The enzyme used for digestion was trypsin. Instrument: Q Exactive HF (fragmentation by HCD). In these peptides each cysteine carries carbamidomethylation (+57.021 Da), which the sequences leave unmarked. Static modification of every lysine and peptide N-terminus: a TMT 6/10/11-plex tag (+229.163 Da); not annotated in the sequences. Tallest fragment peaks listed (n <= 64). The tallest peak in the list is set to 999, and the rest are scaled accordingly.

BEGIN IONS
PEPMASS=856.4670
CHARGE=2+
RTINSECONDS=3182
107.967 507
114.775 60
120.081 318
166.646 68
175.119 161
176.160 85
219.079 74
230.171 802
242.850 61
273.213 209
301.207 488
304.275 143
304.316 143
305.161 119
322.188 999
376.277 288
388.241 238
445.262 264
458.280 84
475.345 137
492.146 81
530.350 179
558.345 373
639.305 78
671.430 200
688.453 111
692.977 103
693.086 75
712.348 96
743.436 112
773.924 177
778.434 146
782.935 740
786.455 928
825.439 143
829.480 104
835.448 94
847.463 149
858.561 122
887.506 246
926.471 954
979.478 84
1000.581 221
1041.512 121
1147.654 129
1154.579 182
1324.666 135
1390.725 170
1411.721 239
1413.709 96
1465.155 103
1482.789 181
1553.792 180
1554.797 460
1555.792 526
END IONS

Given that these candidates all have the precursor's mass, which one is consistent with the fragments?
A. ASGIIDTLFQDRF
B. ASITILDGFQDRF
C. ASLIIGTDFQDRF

A
Per candidate, the matched b and y ions number 19 for A, 10 for B and 10 for C.

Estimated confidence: confident
Annotation:
mz,ion
322.19,y2
926.47,y7
786.46,b6
230.17,tag ion
301.21,b1
558.35,b4
120.08,F immonium
445.26,b3
887.51,b7
1411.72,y12
388.24,b2
1000.58,b8
273.21,a1
671.43,b5
1154.58,y9
530.35,a4
773.92,b12^2
1390.73,b11
847.46,precursor-H2O^2
825.44,y6
1324.67,y11
1147.65,b9
1041.51,y8
305.16,y2-NH3
712.35,y5